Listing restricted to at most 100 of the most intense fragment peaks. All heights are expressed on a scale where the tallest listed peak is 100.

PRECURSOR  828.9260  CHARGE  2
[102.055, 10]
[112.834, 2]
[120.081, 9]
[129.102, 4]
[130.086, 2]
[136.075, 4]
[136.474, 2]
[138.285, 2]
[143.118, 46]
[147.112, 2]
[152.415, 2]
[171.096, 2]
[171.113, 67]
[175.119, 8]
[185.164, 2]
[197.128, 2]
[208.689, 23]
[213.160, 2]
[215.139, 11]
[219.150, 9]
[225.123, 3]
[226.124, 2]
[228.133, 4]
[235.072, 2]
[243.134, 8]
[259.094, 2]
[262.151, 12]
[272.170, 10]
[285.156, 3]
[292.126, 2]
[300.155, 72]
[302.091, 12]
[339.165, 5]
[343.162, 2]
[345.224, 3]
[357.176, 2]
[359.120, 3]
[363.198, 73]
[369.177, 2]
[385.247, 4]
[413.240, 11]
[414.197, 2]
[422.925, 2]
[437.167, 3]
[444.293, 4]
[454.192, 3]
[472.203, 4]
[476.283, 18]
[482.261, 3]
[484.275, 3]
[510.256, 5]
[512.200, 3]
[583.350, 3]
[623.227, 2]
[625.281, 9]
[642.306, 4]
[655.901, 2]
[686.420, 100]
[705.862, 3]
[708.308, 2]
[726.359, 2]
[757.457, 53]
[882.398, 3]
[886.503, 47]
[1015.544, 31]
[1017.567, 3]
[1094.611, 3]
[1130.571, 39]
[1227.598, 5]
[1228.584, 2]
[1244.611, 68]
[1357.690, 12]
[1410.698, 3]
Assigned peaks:
175.12	y1 +R
262.15	y2 +S
363.20	y3 +T
476.28	y4 +I
686.42	y6 +PL
757.46	y7 +A
886.50	y8 +E
1015.54	y9 +E
1130.57	y10 +D
1244.61	y11 +N
1357.69	y12 +L
171.11	b2 +GL
300.16	b3 +E
413.24	b4 +L
642.31	b6 +ND
510.26	b5-NH3
625.28	b6-NH3
143.12	a2
385.25	a4
197.13	int IT-H2O
215.14	int IT
225.12	int LE-H2O
228.13	int LN
243.13	int LE
259.09	int EE
339.17	int ELN-H2O
343.16	int LND
357.18	int ELN
359.12	int NDE
472.20	int ELND
102.06	immonium E
Shortlist:
1. GLELNDEEAPLITSR: very high, 99%
PTMs: none | Molecular formula: C70H117N19O27 | Calculated mass: 1655.8366 Da | Matched intensity: 82% | Cleavages seen: 12 of 14 | Measured neutral mass: 1655.837 Da

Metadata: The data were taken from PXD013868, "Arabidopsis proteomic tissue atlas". The origin of the sample is Arabidopsis thaliana. Sample details: strain: Columbia-0; genotype: wild type. Protease for the digest: trypsin. Instrument: Q Exactive HF (fragmentation by HCD).